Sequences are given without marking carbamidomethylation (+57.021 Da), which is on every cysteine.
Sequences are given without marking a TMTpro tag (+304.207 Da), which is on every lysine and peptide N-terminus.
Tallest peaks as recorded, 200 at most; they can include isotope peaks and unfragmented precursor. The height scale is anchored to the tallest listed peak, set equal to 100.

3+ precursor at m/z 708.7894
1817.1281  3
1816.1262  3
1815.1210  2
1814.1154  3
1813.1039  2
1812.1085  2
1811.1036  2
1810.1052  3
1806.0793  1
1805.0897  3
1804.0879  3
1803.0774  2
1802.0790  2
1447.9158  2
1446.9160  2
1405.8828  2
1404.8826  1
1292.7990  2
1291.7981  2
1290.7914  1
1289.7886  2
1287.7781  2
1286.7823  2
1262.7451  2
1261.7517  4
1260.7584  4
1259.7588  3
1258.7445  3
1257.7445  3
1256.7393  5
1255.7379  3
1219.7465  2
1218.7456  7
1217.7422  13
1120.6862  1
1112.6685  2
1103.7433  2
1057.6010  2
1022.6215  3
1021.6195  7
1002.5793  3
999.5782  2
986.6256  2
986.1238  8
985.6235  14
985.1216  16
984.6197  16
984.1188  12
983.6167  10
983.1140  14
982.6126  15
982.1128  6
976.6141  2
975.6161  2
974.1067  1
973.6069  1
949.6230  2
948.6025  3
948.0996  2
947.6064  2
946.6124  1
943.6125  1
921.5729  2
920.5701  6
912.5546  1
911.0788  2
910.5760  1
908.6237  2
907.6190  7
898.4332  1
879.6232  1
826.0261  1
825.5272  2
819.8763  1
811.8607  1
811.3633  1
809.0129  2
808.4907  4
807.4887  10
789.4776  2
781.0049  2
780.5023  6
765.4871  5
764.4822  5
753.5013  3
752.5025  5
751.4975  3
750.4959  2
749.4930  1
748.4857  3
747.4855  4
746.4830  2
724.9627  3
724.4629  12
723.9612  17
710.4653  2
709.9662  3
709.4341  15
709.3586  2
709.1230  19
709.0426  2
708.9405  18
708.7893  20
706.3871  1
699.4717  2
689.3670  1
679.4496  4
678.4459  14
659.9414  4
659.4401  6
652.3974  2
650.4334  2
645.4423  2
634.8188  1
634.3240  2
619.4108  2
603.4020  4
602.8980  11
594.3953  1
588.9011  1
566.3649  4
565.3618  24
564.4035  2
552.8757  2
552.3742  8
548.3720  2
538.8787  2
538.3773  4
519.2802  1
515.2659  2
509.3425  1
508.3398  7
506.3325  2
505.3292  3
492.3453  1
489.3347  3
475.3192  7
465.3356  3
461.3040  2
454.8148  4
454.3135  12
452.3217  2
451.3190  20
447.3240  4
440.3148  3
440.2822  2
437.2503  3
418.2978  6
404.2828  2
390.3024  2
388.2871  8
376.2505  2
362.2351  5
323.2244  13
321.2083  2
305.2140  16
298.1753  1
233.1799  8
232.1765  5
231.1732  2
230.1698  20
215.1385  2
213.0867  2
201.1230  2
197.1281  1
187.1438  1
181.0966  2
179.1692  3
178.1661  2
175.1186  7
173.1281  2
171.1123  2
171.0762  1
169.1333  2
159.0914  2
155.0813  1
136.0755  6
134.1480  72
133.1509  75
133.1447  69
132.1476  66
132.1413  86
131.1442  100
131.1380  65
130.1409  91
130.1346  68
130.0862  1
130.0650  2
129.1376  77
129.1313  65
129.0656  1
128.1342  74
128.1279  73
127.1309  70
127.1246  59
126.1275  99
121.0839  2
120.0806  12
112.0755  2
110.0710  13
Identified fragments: y1 451.3190; y2 508.3398; y3 565.3618; y4 678.4459; y5 807.4887; y6 920.5701; y7 1021.6195; y8 1120.6862; y9 1217.7422; y10^2 825.5272; b1 362.2351; b2 475.3192; b3 907.6190; b3^2 454.3135; b5 1103.7433; b5^2 552.3742; b6^2 602.8980; b7^2 659.4401; b8 1446.9160; b8^2 723.9612; b9^2 780.5023; b10^2 809.0129; y5-H2O 789.4776; b7-H2O^2 650.4334; a2 447.3240; a3 879.6232; parent^3 708.7893; internal-PVT 298.1753; cleaved tag 305.2140; tag reporter 126.1275; tag reporter 127.1246; tag reporter 127.1309; tag reporter 128.1279; tag reporter 128.1342; tag reporter 129.1313; tag reporter 129.1376; tag reporter 130.1346; tag reporter 130.1409; tag reporter 131.1380; tag reporter 131.1442; tag reporter 132.1413; tag reporter 132.1476; tag reporter 133.1447; tag reporter 133.1509; tag reporter 134.1480; y1+i 452.3217; b3^2+i 454.8148; y2+i 509.3425; b5^2+i 552.8757; y3+i 566.3649; b6^2+i 603.4020; b7^2+i 659.9414; y4+i 679.4496; parent^3+i 709.1230; b8^2+i 724.4629; b8^2+2i 724.9627; b9^2+i 781.0049; y5+i 808.4907; y10^2+i 826.0261; b3+i 908.6237; y6+i 921.5729; y7+i 1022.6215; y9+i 1218.7456; y9+2i 1219.7465; b8+i 1447.9158
Proposed sequence: GIKPVTLELGGK
Match confidence: 0.99
Modified residues: only the fixed ones
Elemental formula: C79[13C]21H173N17[15N]6O25
Calculated monoisotopic mass: 2123.3500 Da
Backbone bonds with an ion: 11 of 11
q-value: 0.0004
Taxon: Homo sapiens
Observed mass: 2123.346 Da
Order taken from the database: none

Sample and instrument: The sample under study is from Homo sapiens. Digestion enzyme: trypsin. The fragmentation method was HCD, and the measurements were made on Orbitrap Exploris 480.